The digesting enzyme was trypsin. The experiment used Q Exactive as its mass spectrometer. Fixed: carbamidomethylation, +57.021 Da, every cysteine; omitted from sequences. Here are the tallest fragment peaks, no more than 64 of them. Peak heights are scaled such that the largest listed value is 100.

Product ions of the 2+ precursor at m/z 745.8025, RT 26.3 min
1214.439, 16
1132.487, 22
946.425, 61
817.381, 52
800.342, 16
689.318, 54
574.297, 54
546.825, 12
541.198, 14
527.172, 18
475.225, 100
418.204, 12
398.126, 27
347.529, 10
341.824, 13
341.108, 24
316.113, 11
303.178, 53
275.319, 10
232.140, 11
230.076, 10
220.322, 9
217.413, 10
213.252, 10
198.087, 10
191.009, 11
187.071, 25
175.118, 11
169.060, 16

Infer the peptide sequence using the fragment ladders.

With m/z 745.8025 and charge 2+, the precursor has a neutral mass of 1489.590 Da.

y ions read from the C-terminal end; the starting point is water plus a proton (19.018):
y1 175.118: +156.100 = R
y2 232.140: +57.022 = G
y3 303.178: +71.038 = A
y4 418.204: +115.026 = D
y5 475.225: +57.021 = G
y6 574.297: +99.072 = V
y7 689.318: +115.021 = D
y8 817.381: +128.063 = Q
y9 946.425: +129.044 = E
y ion 1132.487: +186.062 = maybe W, or A + D, or E + G; order not shown
From the last y ion to the intact peptide (MH+): 358.11 = an unread stretch

These singly charged ions give only part of the sequence: <358.11><186.062>EQDVGDAGR.

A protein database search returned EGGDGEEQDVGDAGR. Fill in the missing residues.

EGGD accounts for the 358.11 gap (calc. 358.112).
GE accounts for the 186.062 gap (calc. 186.064).
The whole peptide comes to 1489.592 Da, against 1489.590 measured.

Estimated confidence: 0.99
What each peak is:
* 169.060 = b2-H2O
* 175.118 = y1
* 187.071 = b2
* 230.076 = int GGD
* 232.140 = y2
* 303.178 = y3
* 316.113 = int GEE
* 341.108 = b4-H2O
* 398.126 = b5-H2O
* 418.204 = y4
* 475.225 = y5
* 527.172 = b6-H2O
* 574.297 = y6
* 689.318 = y7
* 800.342 = y8-NH3
* 817.381 = y8
* 946.425 = y9
* 1132.487 = y11